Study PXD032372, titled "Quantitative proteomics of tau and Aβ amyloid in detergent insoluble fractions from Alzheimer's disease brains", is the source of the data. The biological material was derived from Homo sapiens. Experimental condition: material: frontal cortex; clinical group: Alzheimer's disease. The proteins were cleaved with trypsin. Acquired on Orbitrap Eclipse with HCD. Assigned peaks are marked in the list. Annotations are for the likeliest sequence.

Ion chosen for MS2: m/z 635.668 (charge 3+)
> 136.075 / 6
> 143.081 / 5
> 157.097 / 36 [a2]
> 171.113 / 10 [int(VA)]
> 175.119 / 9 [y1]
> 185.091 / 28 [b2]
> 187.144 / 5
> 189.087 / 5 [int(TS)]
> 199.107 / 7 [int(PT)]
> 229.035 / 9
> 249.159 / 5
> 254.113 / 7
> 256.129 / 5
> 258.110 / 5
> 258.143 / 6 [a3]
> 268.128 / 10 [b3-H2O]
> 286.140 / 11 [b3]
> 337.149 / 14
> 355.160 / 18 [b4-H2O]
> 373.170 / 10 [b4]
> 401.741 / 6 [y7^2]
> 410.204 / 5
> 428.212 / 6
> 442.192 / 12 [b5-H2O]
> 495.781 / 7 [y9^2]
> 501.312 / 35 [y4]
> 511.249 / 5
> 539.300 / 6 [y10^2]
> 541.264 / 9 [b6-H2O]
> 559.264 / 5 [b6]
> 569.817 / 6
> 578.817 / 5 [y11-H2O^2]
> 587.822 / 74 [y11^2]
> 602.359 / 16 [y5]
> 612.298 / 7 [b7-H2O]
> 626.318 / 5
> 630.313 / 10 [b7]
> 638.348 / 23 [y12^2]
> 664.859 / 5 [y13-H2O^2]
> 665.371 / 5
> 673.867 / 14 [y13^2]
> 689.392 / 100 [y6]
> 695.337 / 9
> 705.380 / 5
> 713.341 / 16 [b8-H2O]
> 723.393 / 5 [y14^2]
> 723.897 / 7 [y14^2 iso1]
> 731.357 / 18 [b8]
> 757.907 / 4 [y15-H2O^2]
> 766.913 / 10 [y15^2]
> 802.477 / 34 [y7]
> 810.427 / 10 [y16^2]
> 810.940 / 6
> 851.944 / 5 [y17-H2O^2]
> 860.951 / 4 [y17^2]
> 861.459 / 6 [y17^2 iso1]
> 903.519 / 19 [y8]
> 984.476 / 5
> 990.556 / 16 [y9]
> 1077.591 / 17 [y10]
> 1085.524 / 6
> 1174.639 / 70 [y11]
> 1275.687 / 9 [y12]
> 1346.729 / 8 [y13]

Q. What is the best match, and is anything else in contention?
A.
1. SPTSSVATPSSTISTPTKR [99%]

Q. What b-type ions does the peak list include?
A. b2, b3, b4, b6, b7 and b8.

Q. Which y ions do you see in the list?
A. y1, y4, y5, y6, y7, y8, y9, y10, y11, y12, y13, y14, y15, y16 and y17.